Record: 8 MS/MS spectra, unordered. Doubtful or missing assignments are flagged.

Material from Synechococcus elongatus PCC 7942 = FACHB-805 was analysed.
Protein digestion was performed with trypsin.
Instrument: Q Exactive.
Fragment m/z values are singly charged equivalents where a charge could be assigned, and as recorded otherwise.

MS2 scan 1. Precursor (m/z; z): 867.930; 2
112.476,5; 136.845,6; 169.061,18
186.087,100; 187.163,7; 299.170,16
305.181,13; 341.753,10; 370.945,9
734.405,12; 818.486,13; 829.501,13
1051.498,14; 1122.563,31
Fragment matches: 305.181 = y3; 734.405 = y8; 1122.563 = y12; 186.087 = b2; 299.170 = b3; 169.061 = b2-NH3
ID: GQIEGQATTN(deam)GTATVSAK
Confidence: 80%
Competing matches: anything else - 20%

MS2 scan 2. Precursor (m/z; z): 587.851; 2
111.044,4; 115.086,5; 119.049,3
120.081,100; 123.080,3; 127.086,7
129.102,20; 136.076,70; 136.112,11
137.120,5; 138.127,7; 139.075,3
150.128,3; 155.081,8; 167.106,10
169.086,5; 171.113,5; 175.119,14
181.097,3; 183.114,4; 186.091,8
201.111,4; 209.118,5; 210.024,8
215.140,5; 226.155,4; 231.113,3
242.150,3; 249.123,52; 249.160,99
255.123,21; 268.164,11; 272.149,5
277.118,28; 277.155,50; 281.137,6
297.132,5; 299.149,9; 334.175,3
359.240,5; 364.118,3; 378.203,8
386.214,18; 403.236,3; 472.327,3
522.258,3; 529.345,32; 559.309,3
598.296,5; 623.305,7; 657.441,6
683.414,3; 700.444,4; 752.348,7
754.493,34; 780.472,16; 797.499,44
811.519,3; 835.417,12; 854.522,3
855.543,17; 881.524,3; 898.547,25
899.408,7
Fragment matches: 175.119 = y1; 359.240 = y3; 472.327 = y4; 529.345 = y5; 700.444 = y6; 797.499 = y7; 898.547 = y8; 277.155 = b2; 378.203 = b3; 683.414 = y6-NH3; 780.472 = y7-NH3; 881.524 = y8-NH3; 249.160 = a2; 171.113 = GL internal; 215.140 = IT internal; 242.150 = GLA internal; 136.076 = Imm-Y
ID: YITPK(carb)GLALR
Confidence: 90%
Competing matches: none close

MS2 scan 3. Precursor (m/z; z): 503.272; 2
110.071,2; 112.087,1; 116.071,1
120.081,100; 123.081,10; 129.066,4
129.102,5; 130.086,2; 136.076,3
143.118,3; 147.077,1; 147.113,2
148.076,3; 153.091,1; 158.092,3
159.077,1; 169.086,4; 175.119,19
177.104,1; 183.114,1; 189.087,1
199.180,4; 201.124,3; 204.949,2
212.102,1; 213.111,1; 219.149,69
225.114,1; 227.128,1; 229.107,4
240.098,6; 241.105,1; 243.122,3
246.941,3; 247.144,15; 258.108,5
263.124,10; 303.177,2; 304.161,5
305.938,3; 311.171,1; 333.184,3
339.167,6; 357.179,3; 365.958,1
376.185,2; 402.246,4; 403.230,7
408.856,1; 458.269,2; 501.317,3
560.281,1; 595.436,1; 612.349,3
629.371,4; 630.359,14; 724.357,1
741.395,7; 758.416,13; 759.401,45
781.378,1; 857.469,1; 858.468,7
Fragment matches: 175.119 = y1; 303.177 = y2; 402.246 = y3; 501.317 = y4; 630.359 = y5; 759.401 = y6; 858.468 = y7; 247.144 = b2; 376.185 = b3; 158.092 = y1-NH3; 741.395 = y6-H2O; 219.149 = a2; 112.087 = Imm-R-NH3; 120.081 = Imm-F
ID: FVEQ(deam)VVQR
Confidence: 90%
Competing matches: FVEQVVQ(deam)R - 10%
These differ only in where the modification sits.

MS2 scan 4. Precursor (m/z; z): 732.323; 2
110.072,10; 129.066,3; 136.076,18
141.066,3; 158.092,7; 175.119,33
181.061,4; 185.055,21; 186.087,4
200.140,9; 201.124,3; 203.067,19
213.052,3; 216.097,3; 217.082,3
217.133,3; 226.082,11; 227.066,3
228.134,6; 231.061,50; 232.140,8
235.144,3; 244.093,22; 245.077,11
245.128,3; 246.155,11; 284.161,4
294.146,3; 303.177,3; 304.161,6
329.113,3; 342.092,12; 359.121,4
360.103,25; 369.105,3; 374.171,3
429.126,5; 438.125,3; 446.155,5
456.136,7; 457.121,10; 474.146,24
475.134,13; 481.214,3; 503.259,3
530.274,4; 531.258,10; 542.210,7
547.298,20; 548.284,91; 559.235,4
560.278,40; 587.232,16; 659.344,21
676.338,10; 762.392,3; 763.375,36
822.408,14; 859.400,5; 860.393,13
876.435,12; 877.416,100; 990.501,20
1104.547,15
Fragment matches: 175.119 = y1; 304.161 = y2; 548.284 = y4; 676.338 = y5; 763.375 = y6; 877.416 = y7; 990.501 = y8; 1104.547 = y9; 231.061 = b2; 360.103 = b3; 474.146 = b4; 587.232 = b5; 158.092 = y1-NH3; 530.274 = y4-H2O; 531.258 = y4-NH3; 859.400 = y7-H2O; 860.393 = y7-NH3; 213.052 = b2-H2O; 342.092 = b3-H2O; 456.136 = b4-H2O; 457.121 = b4-NH3; 203.067 = a2; 446.155 = a4; 559.235 = a5; 200.140 = NI-CO internal; 216.097 = SQ internal; 217.082 = DE-CO internal; 217.133 = PF-CO internal; 226.082 = EN-H2O internal; 227.066 = DE-H2O internal; 228.134 = NI internal; 244.093 = EN internal; 245.077 = DE internal; 245.128 = PF internal; 359.121 = DEN internal; 374.171 = PFQ(deam) internal
ID: DDENINSQPFQ(deam)R
Confidence: 95%
Competing matches: none close

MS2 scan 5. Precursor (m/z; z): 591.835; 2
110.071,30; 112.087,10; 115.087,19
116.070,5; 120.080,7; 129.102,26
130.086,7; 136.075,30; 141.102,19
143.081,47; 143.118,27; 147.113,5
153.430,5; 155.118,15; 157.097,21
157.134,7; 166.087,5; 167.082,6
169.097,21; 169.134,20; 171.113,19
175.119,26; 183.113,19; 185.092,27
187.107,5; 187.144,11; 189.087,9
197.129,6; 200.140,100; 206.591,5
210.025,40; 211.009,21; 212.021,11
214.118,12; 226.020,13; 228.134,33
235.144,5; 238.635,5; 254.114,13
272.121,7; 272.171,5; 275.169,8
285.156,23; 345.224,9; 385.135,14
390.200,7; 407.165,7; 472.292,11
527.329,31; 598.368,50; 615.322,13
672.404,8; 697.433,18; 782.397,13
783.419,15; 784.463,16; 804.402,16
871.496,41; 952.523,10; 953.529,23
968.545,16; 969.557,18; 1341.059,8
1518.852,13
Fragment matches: 175.119 = y1; 527.329 = y5; 598.368 = y6; 697.433 = y7; 784.463 = y8; 871.496 = y9; 968.545 = y10; 143.081 = b2; 214.118 = b3; 115.087 = a2; 112.087 = Imm-R-NH3; 969.557 = y10 M+1
ID: AAAPSSVAPLAAR as its M+1 isotope
Confidence: 99%
Competing matches: none close

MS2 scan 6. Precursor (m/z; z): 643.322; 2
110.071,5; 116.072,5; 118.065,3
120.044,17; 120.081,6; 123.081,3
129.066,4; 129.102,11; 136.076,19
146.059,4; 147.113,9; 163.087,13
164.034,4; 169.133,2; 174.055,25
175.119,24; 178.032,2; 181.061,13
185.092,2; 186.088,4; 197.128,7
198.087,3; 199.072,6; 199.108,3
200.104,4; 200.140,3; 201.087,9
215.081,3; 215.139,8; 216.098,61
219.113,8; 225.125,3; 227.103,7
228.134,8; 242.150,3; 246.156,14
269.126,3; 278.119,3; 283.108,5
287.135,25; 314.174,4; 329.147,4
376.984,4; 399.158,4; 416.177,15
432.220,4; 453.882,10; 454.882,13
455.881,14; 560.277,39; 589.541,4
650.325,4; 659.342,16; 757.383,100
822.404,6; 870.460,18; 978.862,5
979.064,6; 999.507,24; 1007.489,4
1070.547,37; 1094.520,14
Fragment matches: nothing assigned
ID: none found

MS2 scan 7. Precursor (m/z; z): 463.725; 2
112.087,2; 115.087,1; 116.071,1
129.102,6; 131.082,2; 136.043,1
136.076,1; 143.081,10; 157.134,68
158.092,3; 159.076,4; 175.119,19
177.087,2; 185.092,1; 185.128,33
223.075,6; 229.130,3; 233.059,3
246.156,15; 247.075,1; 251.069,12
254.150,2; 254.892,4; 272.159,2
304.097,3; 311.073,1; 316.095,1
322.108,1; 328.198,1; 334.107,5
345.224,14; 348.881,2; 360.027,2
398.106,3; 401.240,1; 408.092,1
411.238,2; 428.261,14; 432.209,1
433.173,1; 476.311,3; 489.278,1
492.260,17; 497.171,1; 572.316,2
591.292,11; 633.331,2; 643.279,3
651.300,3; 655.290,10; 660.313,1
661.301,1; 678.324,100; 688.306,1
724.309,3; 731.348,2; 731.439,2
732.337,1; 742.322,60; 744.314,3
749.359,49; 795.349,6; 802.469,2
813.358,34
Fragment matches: 175.119 = y1; 246.156 = y2; 345.224 = y3; 492.260 = y4; 655.290 = y5; 742.322 = y6; 813.358 = y7; 185.128 = b2; 272.159 = b3; 158.092 = y1-NH3; 229.130 = y2-NH3; 328.198 = y3-NH3; 428.261 = y4-CH4SO; 591.292 = y5-CH4SO; 678.324 = y6-CH4SO; 724.309 = y6-H2O; 749.359 = y7-CH4SO; 795.349 = y7-H2O; 254.150 = b3-H2O; 157.134 = a2; 131.082 = AS-CO internal; 159.076 = AS internal; 223.075 = SM(diox)-CO internal; 233.059 = SM(diox)-H2O internal; 251.069 = SM(diox) internal; 304.097 = ASM(diox)-H2O internal; 311.073 = M(diox)M(ox) internal; 322.108 = ASM(diox) internal; 398.106 = SM(diox)M(ox) internal; 497.171 = SM(diox)M(ox)V internal; 112.087 = Imm-R-NH3
ID: LASM(diox)M(ox)VAR
Confidence: 90%
Competing matches: none close

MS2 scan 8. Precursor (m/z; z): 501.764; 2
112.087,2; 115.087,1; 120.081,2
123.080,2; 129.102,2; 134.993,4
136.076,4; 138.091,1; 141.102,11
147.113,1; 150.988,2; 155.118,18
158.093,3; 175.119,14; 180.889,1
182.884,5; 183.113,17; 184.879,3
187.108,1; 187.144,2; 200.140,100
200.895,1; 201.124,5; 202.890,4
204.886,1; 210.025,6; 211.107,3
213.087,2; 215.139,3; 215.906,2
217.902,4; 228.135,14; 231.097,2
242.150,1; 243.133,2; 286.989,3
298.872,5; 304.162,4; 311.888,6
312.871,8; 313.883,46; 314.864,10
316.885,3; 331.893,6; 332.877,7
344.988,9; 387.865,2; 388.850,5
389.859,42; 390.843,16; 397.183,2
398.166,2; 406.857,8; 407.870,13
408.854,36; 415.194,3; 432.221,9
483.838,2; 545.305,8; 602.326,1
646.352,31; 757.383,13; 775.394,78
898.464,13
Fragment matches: 175.119 = y1; 304.162 = y2; 432.221 = y3; 545.305 = y4; 646.352 = y5; 775.394 = y6; 228.135 = b2; 158.093 = y1-NH3; 415.194 = y3-NH3; 757.383 = y6-H2O; 211.107 = b2-NH3; 200.140 = a2; 187.144 = TI-CO internal; 213.087 = ET-H2O internal; 215.139 = TI internal; 231.097 = ET internal; 242.150 = IQ internal; 243.133 = IE internal; 112.087 = Imm-R-NH3
ID: NIETIQQ(deam)R
Confidence: 95%
Competing matches: none close